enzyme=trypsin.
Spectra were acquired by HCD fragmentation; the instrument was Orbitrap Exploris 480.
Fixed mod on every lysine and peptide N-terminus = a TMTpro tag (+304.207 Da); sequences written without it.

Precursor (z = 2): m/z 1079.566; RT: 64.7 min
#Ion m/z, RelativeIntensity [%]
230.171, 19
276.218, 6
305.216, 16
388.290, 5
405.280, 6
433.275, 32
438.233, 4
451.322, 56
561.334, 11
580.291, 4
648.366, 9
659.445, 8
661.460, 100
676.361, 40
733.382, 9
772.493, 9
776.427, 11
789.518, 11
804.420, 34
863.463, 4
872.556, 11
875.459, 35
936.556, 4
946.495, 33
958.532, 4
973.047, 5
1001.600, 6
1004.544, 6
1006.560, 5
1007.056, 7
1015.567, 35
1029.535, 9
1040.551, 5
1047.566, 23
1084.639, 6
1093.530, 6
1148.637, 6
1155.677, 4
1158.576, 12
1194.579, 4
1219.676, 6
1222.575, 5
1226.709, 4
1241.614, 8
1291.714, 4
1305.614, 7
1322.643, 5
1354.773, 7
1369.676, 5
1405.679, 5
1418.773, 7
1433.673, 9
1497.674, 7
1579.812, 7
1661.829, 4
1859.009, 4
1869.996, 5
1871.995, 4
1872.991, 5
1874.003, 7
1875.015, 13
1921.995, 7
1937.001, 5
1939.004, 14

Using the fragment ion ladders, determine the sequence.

The precursor sits at m/z 1079.566 with charge 2+, so the neutral mass is 2157.117 Da.

y ladder, read from the C-terminal end, beginning with water plus a proton (19.018):
y1 451.322: +432.304 = K(+304.21)
y3 661.460: +210.138 = a gap that could be L/I + P
y4 789.518: +128.058 = Q
y5 936.556: +147.038 = M(+15.99)
Delta (MH+ - last y): 1221.57 = a gap, not read here

b series, N-terminal residue first, counted from a proton (1.007):
b1 433.275: +432.268 = Q with the terminal +304.21
b2 561.334: +128.059 = Q
b3 676.361: +115.027 = D
b4 733.382: +57.021 = G
b5 804.420: +71.038 = A
b6 875.459: +71.039 = A
b7 946.495: +71.036 = A
b8 1093.530: +147.035 = M(+15.99)
b9 1222.575: +129.045 = E
b11 1497.674: +275.099 = a gap that could be M(+15.99) + Q
Gap from the last b ion to MH+ - H2O: 642.44 = a gap, not read here

These steps get as far as QQDGAAAM(ox)EM(ox)Q[210.138 Da]K, leaving the gaps open.

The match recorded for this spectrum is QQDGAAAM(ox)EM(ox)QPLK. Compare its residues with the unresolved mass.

PL weighs 210.137, for the gap of 210.138.
The whole peptide comes to 2157.106 Da, against 2157.117 measured.

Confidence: near certain
Peak labels: whole tag at 305.216; a1 at 405.280; b1 at 433.275; y1 at 451.322; b2 at 561.334; a3 at 648.366; y3 at 661.460; b3 at 676.361; b4 at 733.382; y4-NH3 at 772.493; a5 at 776.427; y4 at 789.518; b5 at 804.420; y5-CH4SO at 872.556; b6 at 875.459; y5 at 936.556; b7 at 946.495; y6-CH4SO at 1001.600; b8-CH4SO at 1029.535; p-CH4SO++ at 1047.566; b8 at 1093.530; y7-CH4SO at 1148.637; b9-CH4SO at 1158.576; a9 at 1194.579; y8-CH4SO at 1219.676; b9 at 1222.575; b10-CH4SO at 1305.614; y11-CH4SO at 1418.773; b11-CH4SO at 1433.673; b11 at 1497.674